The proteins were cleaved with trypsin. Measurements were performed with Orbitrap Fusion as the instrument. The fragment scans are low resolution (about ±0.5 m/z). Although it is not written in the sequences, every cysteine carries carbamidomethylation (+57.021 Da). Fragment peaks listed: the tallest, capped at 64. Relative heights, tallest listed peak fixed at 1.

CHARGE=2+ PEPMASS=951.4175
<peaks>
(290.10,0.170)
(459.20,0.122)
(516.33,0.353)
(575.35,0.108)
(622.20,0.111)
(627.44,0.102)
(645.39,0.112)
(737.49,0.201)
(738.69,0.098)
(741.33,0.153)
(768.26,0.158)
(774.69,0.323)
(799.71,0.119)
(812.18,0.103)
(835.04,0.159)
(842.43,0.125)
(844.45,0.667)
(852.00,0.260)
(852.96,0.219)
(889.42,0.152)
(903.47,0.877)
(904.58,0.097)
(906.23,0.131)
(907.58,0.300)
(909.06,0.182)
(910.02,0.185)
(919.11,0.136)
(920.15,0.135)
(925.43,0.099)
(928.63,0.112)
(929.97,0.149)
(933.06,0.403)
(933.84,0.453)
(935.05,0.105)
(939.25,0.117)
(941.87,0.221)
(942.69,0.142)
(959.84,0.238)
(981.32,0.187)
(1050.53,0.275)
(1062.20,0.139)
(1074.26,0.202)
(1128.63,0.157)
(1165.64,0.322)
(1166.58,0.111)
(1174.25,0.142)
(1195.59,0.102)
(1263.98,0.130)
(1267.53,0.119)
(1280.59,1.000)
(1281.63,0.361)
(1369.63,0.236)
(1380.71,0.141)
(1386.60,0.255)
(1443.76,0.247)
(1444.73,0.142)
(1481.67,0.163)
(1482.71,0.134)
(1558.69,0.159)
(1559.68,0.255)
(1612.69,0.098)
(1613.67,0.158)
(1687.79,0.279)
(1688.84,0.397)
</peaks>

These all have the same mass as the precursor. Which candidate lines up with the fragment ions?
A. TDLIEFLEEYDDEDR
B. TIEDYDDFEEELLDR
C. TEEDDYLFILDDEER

Answer: B

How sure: 0.99
Explained peaks: y2 290.10 | y4 516.33 | y5 645.39 | y6 774.69 | y7 903.47 | y8 1050.53 | y9 1165.64 | y10 1280.59 | y11 1443.76 | y12 1558.69 | y13 1687.79 | y13++ 844.45 | b4 459.20 | b5 622.20 | b6 737.49 | b9 1128.63 | b11 1386.60 | b13 1612.69 | y5-H2O 627.44 | b8-H2O 981.32 | b12-H2O 1481.67 | b6 iso1 738.69 | y7 iso1 904.58 | y9 iso1 1166.58 | y10 iso1 1281.63 | y11 iso1 1444.73 | b12-H2O iso1 1482.71